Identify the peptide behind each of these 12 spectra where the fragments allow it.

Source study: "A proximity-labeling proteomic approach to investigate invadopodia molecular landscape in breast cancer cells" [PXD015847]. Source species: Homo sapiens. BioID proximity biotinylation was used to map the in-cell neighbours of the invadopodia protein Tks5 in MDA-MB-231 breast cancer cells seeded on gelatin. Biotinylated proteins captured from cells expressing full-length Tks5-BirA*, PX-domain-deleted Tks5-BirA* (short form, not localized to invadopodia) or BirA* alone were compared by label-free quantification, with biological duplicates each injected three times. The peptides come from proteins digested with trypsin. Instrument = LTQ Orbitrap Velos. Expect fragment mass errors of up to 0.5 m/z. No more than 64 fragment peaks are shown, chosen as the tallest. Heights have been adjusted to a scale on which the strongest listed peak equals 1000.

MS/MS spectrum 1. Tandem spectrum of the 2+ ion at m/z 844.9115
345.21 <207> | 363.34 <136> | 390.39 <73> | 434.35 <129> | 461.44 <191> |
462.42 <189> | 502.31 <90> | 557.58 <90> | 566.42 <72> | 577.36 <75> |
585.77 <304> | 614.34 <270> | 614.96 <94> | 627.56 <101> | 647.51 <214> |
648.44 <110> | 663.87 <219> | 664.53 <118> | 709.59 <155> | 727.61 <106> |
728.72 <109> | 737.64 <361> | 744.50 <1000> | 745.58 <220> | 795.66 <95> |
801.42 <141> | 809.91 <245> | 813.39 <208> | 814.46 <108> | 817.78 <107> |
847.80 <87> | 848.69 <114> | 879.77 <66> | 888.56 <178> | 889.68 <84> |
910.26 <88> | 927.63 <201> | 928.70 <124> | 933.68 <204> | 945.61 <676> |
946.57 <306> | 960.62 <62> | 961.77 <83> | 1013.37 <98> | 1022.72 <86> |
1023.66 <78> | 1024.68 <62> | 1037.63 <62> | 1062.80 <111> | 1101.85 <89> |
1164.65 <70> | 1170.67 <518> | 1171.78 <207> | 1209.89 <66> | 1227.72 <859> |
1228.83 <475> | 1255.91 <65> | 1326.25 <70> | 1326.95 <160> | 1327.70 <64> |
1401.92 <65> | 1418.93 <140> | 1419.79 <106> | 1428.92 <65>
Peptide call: [+57.0215]-GTFVGPQGGSPWAQSR (65%)
Precursor neutral mass: 1687.808 Da
Ions assigned:
- b3-H2O, 345.21
- b3, 363.34
- y3, 390.39
- a4, 434.35
- y4, 461.44
- b4, 462.42
- y11++, 585.77
- y5, 647.51
- y5 M+1, 648.44
- b7-NH3 or y6-NH3, 727.61
- y14++, 737.64
- y6 or b7, 744.50
- b8, 801.42
- y8, 888.56
- y8 M+1, 889.68
- y9-H2O or b10-H2O, 927.63
- y9, 945.61
- y9 M+1, 946.57
- y11, 1170.67
- y11 M+1, 1171.78
- y12, 1227.72
- y12 M+1, 1228.83
- y13, 1326.95

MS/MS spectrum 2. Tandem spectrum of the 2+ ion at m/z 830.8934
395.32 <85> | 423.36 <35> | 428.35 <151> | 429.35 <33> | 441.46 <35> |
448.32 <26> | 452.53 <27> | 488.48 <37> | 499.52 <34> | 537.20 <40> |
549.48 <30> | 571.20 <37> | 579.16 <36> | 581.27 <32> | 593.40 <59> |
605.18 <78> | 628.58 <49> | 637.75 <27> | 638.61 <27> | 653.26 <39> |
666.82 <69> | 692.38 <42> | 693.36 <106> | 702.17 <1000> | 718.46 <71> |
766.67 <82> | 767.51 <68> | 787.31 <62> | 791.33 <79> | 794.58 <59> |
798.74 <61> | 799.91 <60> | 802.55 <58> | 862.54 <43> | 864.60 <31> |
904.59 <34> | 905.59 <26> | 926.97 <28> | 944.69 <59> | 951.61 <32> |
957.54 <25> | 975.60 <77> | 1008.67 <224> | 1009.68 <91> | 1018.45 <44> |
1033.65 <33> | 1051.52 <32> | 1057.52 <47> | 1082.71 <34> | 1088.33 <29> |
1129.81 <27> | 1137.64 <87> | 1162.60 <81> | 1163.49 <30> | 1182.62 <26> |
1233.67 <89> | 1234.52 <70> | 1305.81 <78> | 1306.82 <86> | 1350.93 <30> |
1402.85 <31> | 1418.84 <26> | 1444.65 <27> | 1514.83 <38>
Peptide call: ET[+27.9949]PPAEGEGHEAPIAK (50%); or [+27.9949]-ETPPAEGEGHEAPIAK (40%)
Too few site-determining ions to place the modification firmly.
Precursor neutral mass: 1659.772 Da
Ions assigned (best match):
- y4, 428.35
- y4 M+1, 429.35
- y5, 499.52
- y6, 628.58
- b7-H2O, 692.38
- y14++, 702.17
- y15++, 766.67
- y9, 951.61
- y10, 1008.67
- y10 M+1, 1009.68
- b10, 1033.65
- y11, 1137.64
- b11, 1162.60
- b11 M+1, 1163.49
- b12, 1233.67
- b12 M+1, 1234.52
- y13, 1305.81
- y14, 1402.85

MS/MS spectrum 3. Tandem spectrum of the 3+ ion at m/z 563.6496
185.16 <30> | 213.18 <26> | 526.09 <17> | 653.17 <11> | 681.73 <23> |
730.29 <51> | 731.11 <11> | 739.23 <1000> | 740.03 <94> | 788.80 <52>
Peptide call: LVN[+0.9840]GTSQSFIIRPQK (55%); or LVNGTSQSFIIRPQ[+0.9840]K (20%); or LVNGTSQ[+0.9840]SFIIRPQK (10%)
Too few site-determining ions to place the modification firmly.
Precursor neutral mass: 1687.927 Da
Ions assigned (best match):
- a2, 185.16
- b2, 213.18
- y12++, 681.73
- y13++, 739.23
- y14++, 788.80

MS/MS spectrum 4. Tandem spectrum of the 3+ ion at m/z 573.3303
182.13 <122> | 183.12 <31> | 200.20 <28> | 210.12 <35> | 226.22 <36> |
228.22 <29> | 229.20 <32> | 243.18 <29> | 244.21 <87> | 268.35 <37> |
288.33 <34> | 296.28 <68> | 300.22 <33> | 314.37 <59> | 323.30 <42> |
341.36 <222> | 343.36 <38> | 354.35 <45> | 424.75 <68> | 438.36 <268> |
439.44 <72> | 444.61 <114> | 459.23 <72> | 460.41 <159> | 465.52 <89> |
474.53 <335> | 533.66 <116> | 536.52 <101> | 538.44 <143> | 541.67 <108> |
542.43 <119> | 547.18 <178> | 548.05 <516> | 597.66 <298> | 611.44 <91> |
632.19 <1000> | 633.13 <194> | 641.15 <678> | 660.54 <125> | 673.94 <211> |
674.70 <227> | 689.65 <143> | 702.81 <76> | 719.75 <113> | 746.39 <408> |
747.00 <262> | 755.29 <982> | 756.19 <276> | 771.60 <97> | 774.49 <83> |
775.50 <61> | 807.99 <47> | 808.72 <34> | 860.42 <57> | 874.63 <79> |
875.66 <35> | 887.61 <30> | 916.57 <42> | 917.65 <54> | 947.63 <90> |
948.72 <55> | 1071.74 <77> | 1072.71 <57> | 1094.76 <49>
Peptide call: QVAVRPQS[-18.0106]VFVSPPPK (75%)
Precursor neutral mass: 1716.969 Da
Ions assigned:
- a2, 200.20
- b2-H2O, 210.12
- y2-H2O, 226.22
- b2, 228.22
- y2, 244.21
- y3-H2O, 323.30
- y3, 341.36
- b8++, 424.75
- y4, 438.36
- y4 M+1, 439.44
- b9-H2O++, 465.52
- b9++, 474.53
- b10++, 548.05
- b11++, 597.66
- b12-H2O++, 632.19
- b12++, 641.15
- b13++, 689.65
- y14++, 746.39
- y7, 771.60
- b9, 947.63
- b9 M+1, 948.72
- b10, 1094.76

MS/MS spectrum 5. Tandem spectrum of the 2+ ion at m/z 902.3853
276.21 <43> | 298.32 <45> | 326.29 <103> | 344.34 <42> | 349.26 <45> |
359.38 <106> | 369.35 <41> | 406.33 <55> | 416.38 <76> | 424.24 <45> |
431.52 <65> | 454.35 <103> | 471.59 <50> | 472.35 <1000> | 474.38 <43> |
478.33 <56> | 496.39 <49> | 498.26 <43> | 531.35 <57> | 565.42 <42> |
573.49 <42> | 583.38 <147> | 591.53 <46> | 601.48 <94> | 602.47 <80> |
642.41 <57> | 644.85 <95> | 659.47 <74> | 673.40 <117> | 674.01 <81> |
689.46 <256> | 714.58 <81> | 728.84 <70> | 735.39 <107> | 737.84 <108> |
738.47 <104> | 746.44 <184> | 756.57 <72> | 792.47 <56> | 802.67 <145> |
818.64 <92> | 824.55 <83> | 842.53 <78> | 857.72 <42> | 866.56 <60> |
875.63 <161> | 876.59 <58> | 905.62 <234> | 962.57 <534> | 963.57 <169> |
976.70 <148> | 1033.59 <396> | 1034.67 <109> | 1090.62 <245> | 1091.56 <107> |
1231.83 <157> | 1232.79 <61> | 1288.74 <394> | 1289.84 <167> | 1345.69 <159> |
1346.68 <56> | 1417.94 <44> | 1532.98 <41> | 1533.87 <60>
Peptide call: EAEEGPTGASESQD[+57.0215]SPR (55%); or EAEEGPTGASE[+57.0215]SQDSPR (15%)
Too few site-determining ions to place the modification firmly.
Precursor neutral mass: 1802.756 Da
Ions assigned (best match):
- y3, 359.38
- b5-H2O, 498.26
- y4, 531.35
- y5-NH3, 642.41
- y12++, 644.85
- y5, 659.47
- y13++, 673.40
- b7, 714.58
- y14++, 737.84
- y6, 746.44
- y15++, 802.67
- b9-H2O, 824.55
- b9, 842.53
- y7, 875.63
- y7 M+1, 876.59
- y8, 962.57
- y8 M+1, 963.57
- y9, 1033.59
- y9 M+1, 1034.67
- y10, 1090.62
- y10 M+1, 1091.56
- y12, 1288.74
- y12 M+1, 1289.84
- y13, 1345.69
- y13 M+1, 1346.68

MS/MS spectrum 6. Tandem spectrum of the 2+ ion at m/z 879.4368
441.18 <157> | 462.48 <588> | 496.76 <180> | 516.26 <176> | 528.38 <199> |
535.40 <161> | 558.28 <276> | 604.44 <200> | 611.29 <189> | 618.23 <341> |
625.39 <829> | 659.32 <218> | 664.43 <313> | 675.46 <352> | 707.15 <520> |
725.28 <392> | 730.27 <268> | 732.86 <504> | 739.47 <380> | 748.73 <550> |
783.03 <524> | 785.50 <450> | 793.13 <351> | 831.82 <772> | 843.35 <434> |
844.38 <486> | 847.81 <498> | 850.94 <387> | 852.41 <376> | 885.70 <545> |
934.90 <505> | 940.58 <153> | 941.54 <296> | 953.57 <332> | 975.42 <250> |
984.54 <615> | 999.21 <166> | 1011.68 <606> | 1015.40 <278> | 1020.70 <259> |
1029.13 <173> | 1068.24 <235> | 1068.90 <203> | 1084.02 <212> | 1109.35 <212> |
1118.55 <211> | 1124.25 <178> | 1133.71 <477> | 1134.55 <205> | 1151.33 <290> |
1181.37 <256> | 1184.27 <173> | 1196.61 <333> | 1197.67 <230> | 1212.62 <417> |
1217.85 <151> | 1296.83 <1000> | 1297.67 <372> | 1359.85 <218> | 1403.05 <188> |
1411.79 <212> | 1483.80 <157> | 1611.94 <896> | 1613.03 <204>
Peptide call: [+42.0106]-FGVVTEVVM[+15.9949]IYDAEK (90%)
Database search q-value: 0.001
Precursor neutral mass: 1756.859 Da
Ions assigned:
- y4, 462.48
- b5-H2O, 528.38
- y5, 625.39
- b6, 675.46
- y12++, 707.15
- y7, 885.70
- y8, 984.54
- b9, 1020.70
- b10, 1133.71
- b10 M+1, 1134.55
- y10, 1212.62
- b11, 1296.83
- b11 M+1, 1297.67
- b12, 1411.79
- b14, 1611.94
- b14 M+1, 1613.03

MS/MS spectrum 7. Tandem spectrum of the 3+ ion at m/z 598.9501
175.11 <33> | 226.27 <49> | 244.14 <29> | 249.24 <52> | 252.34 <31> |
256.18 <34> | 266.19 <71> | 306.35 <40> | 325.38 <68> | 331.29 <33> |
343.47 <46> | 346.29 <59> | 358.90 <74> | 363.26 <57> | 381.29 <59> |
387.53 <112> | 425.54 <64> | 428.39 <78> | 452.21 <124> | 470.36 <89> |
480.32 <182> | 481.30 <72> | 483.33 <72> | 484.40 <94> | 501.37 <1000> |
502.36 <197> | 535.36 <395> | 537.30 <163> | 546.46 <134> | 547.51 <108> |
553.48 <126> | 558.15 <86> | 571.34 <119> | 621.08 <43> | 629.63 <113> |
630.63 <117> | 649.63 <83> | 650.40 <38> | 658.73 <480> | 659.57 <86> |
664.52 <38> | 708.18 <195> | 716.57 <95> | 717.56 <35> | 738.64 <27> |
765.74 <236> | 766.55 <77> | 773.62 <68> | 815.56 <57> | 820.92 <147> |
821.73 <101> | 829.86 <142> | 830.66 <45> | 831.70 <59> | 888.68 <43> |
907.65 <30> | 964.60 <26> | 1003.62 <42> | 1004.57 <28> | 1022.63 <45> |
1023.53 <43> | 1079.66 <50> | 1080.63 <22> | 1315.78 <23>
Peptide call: HQDVPSQD[+57.0215]DSKPTQR (35%); or HQDVPSQDD[+57.0215]SKPTQR (30%); or HQDVPSQDDSK[+57.0215]PTQR (5%)
Too few site-determining ions to place the modification firmly.
Precursor neutral mass: 1793.828 Da
Ions assigned (best match):
- y1, 175.11
- b2-NH3, 249.24
- b2, 266.19
- y6++, 358.90
- b3-H2O, 363.26
- b3, 381.29
- b4, 480.32
- b4 M+1, 481.30
- y4-NH3, 484.40
- y4, 501.37
- b14-H2O+++ or b14-NH3+++, 535.36
- y14+++, 553.48
- y5, 629.63
- y11-H2O++, 649.63
- y11++, 658.73
- b6, 664.52
- y12++, 708.18
- y6, 716.57
- y6 M+1, 717.56
- y13++, 765.74
- y14++, 829.86
- y7, 831.70
- b8, 964.60
- y8, 1003.62
- y8 M+1, 1004.57
- b9, 1079.66
- b9 M+1, 1080.63
- y11, 1315.78

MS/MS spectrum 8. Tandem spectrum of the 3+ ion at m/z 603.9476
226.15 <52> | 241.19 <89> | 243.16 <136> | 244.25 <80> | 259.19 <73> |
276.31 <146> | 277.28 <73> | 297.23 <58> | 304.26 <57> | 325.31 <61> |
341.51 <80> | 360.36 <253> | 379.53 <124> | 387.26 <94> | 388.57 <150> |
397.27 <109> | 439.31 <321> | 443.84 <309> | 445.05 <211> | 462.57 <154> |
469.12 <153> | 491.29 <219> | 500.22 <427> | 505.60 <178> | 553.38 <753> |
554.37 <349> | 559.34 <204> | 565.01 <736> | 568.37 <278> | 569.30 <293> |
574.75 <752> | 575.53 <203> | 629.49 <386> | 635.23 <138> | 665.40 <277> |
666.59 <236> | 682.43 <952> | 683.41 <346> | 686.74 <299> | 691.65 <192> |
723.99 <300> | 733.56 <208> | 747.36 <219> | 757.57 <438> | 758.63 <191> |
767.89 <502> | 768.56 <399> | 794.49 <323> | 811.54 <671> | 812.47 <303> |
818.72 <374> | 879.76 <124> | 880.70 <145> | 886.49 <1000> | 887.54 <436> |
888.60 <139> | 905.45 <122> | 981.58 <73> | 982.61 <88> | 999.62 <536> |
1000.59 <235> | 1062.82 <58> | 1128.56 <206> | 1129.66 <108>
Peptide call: [+42.0106]-VVHSYEELEENYTR (55%)
Precursor neutral mass: 1808.821 Da
Ions assigned:
- b2, 241.19
- y2-NH3, 259.19
- y2, 276.31
- b3-H2O, 360.36
- b6++, 379.53
- y3, 439.31
- b7++, 443.84
- b8++, 500.22
- y4, 553.38
- y4 M+1, 554.37
- b9++, 565.01
- b10++, 629.49
- y5-NH3, 665.40
- y5, 682.43
- y5 M+1, 683.41
- b11++, 686.74
- b6, 757.57
- b6 M+1, 758.63
- b12++, 767.89
- y6, 811.54
- y6 M+1, 812.47
- b13++, 818.72
- b7, 886.49
- b7 M+1, 887.54
- b8-H2O, 981.58
- b8, 999.62
- b8 M+1, 1000.59
- b9, 1128.56
- b9 M+1, 1129.66

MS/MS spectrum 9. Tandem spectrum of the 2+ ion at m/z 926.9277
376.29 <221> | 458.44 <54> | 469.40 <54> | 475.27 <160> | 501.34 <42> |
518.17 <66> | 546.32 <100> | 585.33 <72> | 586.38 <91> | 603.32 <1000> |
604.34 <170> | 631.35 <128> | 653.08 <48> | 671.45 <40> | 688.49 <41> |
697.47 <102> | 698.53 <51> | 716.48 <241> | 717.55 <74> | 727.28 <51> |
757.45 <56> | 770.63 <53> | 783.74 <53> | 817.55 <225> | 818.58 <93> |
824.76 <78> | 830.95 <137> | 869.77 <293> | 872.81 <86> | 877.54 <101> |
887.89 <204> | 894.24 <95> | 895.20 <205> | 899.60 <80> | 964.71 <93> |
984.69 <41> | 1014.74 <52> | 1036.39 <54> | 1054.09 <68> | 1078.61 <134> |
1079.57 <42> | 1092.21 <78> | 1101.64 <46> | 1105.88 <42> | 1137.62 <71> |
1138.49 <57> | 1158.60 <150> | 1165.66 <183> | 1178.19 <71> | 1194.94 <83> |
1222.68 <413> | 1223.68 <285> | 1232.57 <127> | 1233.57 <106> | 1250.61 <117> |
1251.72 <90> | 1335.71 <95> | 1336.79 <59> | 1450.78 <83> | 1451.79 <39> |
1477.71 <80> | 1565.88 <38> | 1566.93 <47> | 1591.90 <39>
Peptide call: WTN[+0.9840]DLGSNM[+15.9949]TIGAVNSR (95%)
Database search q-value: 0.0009
Precursor neutral mass: 1851.841 Da
Ions assigned:
- y3, 376.29
- y4-NH3, 458.44
- y4, 475.27
- b4-NH3, 501.34
- b4, 518.17
- y5, 546.32
- y6-H2O, 585.33
- y6-NH3, 586.38
- y6, 603.32
- y6 M+1, 604.34
- b5, 631.35
- b6-NH3, 671.45
- b6, 688.49
- y7, 716.48
- y7 M+1, 717.55
- b7-H2O, 757.45
- y8, 817.55
- y8 M+1, 818.58
- y9, 964.71
- b9, 1036.39
- y10, 1078.61
- y10 M+1, 1079.57
- b10, 1137.62
- b10 M+1, 1138.49
- y11, 1165.66
- y12, 1222.68
- y12 M+1, 1223.68
- b11-H2O, 1232.57
- b11, 1250.61
- b11 M+1, 1251.72
- y13, 1335.71
- y13 M+1, 1336.79
- y14, 1450.78
- y14 M+1, 1451.79
- b14, 1477.71
- y15, 1565.88
- b15, 1591.90

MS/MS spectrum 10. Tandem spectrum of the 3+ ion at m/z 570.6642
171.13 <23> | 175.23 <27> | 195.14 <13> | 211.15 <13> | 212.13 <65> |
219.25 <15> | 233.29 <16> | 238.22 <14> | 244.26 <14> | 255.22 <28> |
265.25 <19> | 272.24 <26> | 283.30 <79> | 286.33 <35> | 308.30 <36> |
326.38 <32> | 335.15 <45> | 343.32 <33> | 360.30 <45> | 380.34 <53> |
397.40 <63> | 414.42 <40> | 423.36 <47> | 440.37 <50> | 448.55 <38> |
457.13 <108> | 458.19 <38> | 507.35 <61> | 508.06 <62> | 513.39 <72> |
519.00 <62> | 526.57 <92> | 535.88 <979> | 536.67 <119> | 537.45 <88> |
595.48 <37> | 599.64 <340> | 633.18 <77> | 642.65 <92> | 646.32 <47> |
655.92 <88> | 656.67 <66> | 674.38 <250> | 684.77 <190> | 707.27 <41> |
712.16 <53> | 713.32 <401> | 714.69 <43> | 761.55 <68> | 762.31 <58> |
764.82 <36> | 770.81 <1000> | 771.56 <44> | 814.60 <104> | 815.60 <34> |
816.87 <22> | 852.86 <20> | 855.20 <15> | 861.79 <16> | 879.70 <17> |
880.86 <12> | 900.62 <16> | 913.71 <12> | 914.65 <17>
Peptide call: GLN[+0.9840]GGITPLNSISPLKK (70%); or GLNGGITPLN[+0.9840]SISPLKK (15%)
Too few site-determining ions to place the modification firmly.
Precursor neutral mass: 1708.971 Da
Ions assigned (best match):
- b2, 171.13
- b3, 286.33
- y11++, 599.64
- y12++, 655.92
- y13++, 684.77
- y14++, 713.32
- y15++, 770.81

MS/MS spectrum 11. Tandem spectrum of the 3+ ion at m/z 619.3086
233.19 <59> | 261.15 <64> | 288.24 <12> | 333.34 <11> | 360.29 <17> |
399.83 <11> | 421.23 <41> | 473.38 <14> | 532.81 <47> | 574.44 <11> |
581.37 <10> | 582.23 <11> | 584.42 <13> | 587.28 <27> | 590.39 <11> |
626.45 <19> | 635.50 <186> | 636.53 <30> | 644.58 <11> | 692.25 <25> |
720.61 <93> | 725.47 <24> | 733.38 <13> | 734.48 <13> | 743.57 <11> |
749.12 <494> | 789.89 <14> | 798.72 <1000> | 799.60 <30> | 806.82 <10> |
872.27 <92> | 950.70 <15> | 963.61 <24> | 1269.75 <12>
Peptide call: IFVGGIPHNC[+57.0215]GE[+57.0215]TELR (15%); or IFVGGIPHNC[+57.0215]GETE[+57.0215]LR (15%); or IFVGGIPH[+57.0215]NC[+57.0215]GETELR (10%)
Too few site-determining ions to place the modification firmly.
Precursor neutral mass: 1854.904 Da
Ions assigned (best match):
- a2, 233.19
- b2, 261.15
- y2, 288.24
- b3, 360.29
- y14+++, 532.81
- y10++, 635.50
- y11++, 692.25
- y12++ or b13++, 720.61
- y13++, 749.12
- y14++, 798.72
- y15++, 872.27

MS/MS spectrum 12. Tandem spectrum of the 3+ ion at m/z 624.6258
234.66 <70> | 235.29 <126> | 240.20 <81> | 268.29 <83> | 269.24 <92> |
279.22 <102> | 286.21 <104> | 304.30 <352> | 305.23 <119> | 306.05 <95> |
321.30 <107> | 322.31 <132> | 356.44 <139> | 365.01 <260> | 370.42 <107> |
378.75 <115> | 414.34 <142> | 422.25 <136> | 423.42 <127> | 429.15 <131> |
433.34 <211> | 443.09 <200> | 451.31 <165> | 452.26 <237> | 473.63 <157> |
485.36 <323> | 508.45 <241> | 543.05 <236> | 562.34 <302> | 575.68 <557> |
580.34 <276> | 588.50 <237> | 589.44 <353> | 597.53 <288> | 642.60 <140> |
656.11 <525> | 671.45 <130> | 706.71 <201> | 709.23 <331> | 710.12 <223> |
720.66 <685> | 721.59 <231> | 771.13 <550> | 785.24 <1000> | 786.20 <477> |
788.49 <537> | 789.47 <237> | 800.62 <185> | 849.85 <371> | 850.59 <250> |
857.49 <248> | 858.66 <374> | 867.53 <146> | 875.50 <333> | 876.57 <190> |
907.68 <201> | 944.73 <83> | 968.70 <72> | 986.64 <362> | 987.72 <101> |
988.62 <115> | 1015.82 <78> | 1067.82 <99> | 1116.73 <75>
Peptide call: [+57.0215]-RRPC[+57.0215]EQISPEEEER (45%); or RRPC[+57.0215]E[+57.0215]QISPEEEER (25%)
Too few site-determining ions to place the modification firmly.
Precursor neutral mass: 1870.856 Da
Ions assigned (best match):
- y2-H2O, 286.21
- y2, 304.30
- b2, 370.42
- b5++, 378.75
- y3, 433.34
- b6++, 443.09
- b8++, 543.05
- y4, 562.34
- b10++, 656.11
- b11++, 720.66
- b12++, 785.24
- y6, 788.49
- y6 M+1, 789.47
- b13++, 849.85
- b6-NH3, 867.53
- y7, 875.50
- y7 M+1, 876.57
- y8, 988.62
- y9, 1116.73